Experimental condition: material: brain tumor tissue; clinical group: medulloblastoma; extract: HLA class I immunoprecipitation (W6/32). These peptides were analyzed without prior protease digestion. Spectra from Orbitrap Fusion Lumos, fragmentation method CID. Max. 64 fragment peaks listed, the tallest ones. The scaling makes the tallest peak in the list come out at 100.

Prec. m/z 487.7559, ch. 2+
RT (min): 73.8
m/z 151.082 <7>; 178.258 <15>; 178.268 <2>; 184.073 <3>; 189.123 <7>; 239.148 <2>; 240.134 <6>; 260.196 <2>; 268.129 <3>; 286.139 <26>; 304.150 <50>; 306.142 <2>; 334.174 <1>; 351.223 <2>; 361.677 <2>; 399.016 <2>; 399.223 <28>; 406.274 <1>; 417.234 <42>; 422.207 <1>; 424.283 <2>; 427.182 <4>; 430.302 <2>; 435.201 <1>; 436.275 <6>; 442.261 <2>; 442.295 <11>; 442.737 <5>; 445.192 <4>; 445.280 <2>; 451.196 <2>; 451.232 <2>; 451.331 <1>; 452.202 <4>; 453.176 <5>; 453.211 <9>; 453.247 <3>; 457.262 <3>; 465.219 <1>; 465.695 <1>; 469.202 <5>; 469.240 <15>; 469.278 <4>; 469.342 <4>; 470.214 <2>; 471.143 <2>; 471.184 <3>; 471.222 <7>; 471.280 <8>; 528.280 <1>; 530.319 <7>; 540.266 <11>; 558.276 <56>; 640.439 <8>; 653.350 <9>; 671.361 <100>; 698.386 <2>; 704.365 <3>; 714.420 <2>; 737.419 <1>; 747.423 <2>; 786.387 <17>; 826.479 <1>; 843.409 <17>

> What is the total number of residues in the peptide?
9 residues long.

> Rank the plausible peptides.
EVSEIIDGL (0.99)

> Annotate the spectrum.
671.36: b6
558.28: b5
304.15: y3
417.23: y4
399.22: y4-18
286.14: y3-18
786.39: b7
843.41: b8
540.27: b5-18
653.35: b6-18
189.12: y2
530.32: y5
445.19: b4
427.18: b4-18

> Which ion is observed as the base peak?
m/z 671.361 represents b6, namely the first 6 residues (EVSEII), charge 1+.

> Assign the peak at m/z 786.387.
It is b7 at m/z 786.387: the first 7 residues (EVSEIID), charge 1+.

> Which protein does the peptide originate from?
Nuclear receptor corepressor 2 (NCOR2, Q9Y618), residues 371 to 379.

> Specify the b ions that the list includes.
b4, b5, b6, b7 and b8.